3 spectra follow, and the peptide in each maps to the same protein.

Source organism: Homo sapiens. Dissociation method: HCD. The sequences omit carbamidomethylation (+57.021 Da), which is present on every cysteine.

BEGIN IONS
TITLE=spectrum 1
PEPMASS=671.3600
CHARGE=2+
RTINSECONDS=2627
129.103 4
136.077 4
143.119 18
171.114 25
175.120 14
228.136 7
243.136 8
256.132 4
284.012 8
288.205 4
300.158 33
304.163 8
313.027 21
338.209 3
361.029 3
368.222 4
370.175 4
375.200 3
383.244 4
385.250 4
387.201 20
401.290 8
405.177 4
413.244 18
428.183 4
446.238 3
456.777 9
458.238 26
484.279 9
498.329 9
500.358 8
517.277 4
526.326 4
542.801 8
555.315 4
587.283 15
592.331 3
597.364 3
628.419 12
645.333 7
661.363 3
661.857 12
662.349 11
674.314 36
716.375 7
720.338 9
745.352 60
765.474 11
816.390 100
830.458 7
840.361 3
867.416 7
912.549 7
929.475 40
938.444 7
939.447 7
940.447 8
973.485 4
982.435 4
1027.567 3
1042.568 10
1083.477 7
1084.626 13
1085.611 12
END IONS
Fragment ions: y3 at 387.201, y4 at 458.238, y5 at 587.283, y6 at 674.314, y7 at 745.352, y8 at 816.390, y9 at 929.475, y10 at 1042.568, b2 at 171.114, b3 at 300.158, b4 at 413.244, b5 at 526.326, b6 at 597.364, y3-NH3 at 370.175, a2 at 143.119, a4 at 385.250, a5 at 498.329, prec-H2O^2 at 662.349, int. LE at 243.136
Candidate: GLELLAASEAPRD (0.99)

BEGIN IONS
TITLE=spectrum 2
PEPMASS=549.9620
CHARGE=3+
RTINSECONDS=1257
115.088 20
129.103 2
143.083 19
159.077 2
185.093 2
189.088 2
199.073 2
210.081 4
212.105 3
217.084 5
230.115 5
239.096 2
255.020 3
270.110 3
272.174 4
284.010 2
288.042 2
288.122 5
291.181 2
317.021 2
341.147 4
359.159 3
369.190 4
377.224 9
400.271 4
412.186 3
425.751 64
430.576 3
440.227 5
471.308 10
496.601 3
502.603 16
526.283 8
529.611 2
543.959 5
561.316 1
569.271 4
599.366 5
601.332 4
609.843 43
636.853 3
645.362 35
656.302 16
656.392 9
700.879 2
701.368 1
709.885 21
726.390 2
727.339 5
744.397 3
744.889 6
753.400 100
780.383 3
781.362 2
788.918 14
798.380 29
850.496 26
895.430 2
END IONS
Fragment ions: y2 at 272.174, y3 at 400.271, y4 at 471.308, y5 at 599.366, y6 at 656.392, y7^2 at 377.224, y8 at 850.496, y8^2 at 425.751, y10^2 at 561.316, y11^2 at 609.843, y12^2 at 645.362, y13^2 at 709.885, y14^2 at 753.400, y14^3 at 502.603, y15^2 at 788.918, y15^3 at 526.283, b2 at 143.083, b3 at 230.115, b4 at 359.159, b8 at 798.380, b9 at 895.430, y11-NH3^2 at 601.332, y12-NH3^2 at 636.853, y13-H2O^2 at 700.879, y13-NH3^2 at 701.368, y14-H2O^2 at 744.397, y14-NH3^2 at 744.889, b3-H2O at 212.105, b4-H2O at 341.147, b5-H2O at 412.186, a2 at 115.088, prec-H2O^3 at 543.959, int. AS at 159.077, int. SE-CO at 189.088, int. SE-H2O at 199.073, int. SE at 217.084, int. ASE-H2O at 270.110, int. ASE at 288.122, int. PRD at 369.190, int. APRD at 440.227
Candidate: AASEAPRDPPGQAKPR (0.99)

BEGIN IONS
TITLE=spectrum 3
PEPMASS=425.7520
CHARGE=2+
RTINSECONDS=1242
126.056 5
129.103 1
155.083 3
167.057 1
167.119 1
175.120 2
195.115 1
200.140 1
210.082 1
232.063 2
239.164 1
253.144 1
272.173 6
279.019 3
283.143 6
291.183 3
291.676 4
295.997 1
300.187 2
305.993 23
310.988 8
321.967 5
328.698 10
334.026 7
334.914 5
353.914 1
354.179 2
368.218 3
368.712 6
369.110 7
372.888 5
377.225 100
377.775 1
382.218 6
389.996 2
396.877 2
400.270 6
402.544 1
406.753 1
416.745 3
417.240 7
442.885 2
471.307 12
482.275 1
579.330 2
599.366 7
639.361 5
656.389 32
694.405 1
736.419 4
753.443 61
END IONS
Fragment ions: y1 at 175.120, y2 at 272.173, y3 at 400.270, y4 at 471.307, y5 at 599.366, y5^2 at 300.187, y6 at 656.389, y6^2 at 328.698, y7 at 753.443, y7^2 at 377.225, b2 at 195.115, b6 at 579.330, y5-NH3^2 at 291.676, y6-NH3 at 639.361, y7-NH3 at 736.419, y7-NH3^2 at 368.712, a2 at 167.119, prec-H2O^2 at 416.745, prec-NH3^2 at 417.240, int. PG at 155.083, int. AK at 200.140, int. PGQ at 283.143, int. PGQA at 354.179, int. PGQAK at 482.275
Candidate: PPGQAKPR (0.99)

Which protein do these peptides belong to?
Active regulator of SIRT1 (RPS19BP1, Q86WX3).

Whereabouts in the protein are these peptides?
GLELLAASEAPRD (9-21), AASEAPRDPPGQAKPR (14-29), PPGQAKPR (22-29).

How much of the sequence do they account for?
The covered part amounts to 21 of 136 residues (15%).